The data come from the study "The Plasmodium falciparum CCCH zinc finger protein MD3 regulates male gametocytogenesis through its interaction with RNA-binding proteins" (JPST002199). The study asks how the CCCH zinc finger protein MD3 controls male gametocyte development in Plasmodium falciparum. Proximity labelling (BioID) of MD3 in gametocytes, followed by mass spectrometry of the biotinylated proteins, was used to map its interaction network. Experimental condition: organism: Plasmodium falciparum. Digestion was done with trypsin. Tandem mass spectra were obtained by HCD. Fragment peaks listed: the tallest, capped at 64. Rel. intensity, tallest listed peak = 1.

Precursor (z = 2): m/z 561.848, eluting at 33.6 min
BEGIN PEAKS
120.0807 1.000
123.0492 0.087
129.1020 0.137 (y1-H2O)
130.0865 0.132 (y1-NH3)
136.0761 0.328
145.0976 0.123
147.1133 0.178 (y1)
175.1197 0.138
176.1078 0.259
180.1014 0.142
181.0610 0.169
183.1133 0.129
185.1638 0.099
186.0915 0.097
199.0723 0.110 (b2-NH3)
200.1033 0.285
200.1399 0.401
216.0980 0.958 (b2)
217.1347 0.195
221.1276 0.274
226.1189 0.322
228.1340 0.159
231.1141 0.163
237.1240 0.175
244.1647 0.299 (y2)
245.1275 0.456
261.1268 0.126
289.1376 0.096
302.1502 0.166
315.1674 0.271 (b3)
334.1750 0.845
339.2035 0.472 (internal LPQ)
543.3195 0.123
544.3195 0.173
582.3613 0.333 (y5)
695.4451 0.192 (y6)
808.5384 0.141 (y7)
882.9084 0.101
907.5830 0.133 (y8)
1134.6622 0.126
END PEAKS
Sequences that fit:
  SQVILPQIPK: 99%
Mods: none
Formula: C52H91N13O14
Matched intensity: 33%
Cleavages seen: 6 of 9
Measured neutral mass: 1121.681 Da
Residues whose order the peaks leave open: S1-Q2, P6-I8